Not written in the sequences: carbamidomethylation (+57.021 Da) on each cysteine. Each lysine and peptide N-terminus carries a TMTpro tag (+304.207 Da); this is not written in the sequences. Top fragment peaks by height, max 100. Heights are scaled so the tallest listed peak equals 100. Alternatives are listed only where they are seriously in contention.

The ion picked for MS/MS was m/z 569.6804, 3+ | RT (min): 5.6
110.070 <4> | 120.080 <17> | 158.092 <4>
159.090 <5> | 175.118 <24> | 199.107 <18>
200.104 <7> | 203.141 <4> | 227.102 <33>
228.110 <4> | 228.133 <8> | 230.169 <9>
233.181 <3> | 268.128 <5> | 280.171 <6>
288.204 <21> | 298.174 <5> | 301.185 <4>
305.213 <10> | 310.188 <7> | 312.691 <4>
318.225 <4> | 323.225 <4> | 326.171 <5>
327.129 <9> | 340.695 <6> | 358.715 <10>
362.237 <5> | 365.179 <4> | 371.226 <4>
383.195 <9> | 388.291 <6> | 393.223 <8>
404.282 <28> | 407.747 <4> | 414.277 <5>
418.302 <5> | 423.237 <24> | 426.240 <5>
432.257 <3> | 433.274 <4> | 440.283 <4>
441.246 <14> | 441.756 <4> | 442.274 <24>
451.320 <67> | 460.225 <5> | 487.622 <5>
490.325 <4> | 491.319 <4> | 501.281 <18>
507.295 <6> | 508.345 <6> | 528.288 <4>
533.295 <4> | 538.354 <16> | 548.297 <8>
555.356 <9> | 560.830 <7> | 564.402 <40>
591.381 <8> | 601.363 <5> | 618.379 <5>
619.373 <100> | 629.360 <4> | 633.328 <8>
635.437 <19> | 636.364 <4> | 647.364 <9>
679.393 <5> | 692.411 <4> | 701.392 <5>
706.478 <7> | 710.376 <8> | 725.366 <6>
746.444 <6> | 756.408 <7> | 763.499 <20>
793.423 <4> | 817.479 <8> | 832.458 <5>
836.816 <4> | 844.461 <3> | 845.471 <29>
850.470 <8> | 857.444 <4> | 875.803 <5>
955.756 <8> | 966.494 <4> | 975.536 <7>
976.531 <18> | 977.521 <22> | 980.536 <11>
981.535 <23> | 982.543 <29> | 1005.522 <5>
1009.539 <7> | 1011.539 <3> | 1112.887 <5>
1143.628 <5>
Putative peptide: VSQPEVGAAIK (very high)
Formula: C64[13C]14H133N15[15N]4O22; Error: -1.8 ppm; Source protein: Telomeric repeat-binding factor 2-interacting protein 1 (TERF2IP, Q9NYB0); Protein's organism: Homo sapiens; Neutral mass: 1706.019 Da; Stretches of unproven order: P4-E5
Peak annotations: 200.104: int(GAA), 228.133: int(VGA), 305.213: whole tag, 318.225: y3++, 326.171: int(PEV), 383.195: int(PEVG), 404.282: b1+, 451.320: y1+, 491.319: b2+, 564.402: y2+, 591.381: a3+, 601.363: b3-H2O+, 619.373: b3+, 635.437: y3+, 706.478: y4+, 763.499: y5+, 817.479: a5+, 845.471: b5+, 1143.628: b9+

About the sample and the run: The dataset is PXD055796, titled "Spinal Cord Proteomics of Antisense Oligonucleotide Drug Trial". The sample was prepared from Homo sapiens. The peptides result from digestion with trypsin. The mass spectrometer used was Orbitrap Astral, with HCD as the fragmentation method.